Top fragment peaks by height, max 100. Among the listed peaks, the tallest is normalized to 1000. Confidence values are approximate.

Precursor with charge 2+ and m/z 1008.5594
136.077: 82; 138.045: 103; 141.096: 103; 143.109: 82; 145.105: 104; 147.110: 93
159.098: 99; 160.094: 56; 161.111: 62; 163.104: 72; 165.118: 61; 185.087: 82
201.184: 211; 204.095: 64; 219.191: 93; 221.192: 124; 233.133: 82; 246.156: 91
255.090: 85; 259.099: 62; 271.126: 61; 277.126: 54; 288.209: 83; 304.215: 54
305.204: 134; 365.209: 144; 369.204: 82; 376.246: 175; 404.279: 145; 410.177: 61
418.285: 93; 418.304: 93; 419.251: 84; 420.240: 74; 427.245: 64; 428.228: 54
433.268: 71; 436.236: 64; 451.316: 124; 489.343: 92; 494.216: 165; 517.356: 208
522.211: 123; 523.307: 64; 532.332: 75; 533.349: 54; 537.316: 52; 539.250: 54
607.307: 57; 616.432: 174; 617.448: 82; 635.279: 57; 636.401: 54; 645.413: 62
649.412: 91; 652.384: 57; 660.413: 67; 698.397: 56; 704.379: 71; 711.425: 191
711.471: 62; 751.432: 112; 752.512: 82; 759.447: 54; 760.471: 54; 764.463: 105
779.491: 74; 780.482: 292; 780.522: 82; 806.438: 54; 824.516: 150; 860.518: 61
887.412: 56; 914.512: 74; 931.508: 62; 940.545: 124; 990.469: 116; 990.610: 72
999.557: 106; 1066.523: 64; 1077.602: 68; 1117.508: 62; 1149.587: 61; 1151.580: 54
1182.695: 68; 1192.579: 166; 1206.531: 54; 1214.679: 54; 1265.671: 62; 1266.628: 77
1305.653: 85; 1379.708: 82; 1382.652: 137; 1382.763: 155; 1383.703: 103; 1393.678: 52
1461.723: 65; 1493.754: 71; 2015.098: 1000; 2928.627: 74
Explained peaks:
  451.32 y1
  711.43 y3
  824.52 y4
  1265.67 y7
  1493.75 y9
  376.25 b1
  636.40 b3
  751.43 b4
  1192.58 b7
  1305.65 b8
  999.56 parent-H2O^2
  136.08 immonium Y
Shortlist: {"[iTRAQ8plex]-AFLDYYDIPYK[iTRAQ8plex]": 0.90}
Molecular formula: C84[13C]14H142N18[15N]2O25
Cleavages seen: 7 of 10

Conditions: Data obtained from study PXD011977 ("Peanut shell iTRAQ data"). Sample source (organism): Arachis hypogaea. Conditions of this sample: run type: fraction series; material: shell; extract: high-pH reversed-phase peptide fraction; itraq channels: mixed treatment conditions. Peptides were produced with trypsin as the protease. MS/MS acquired on TripleTOF 5600.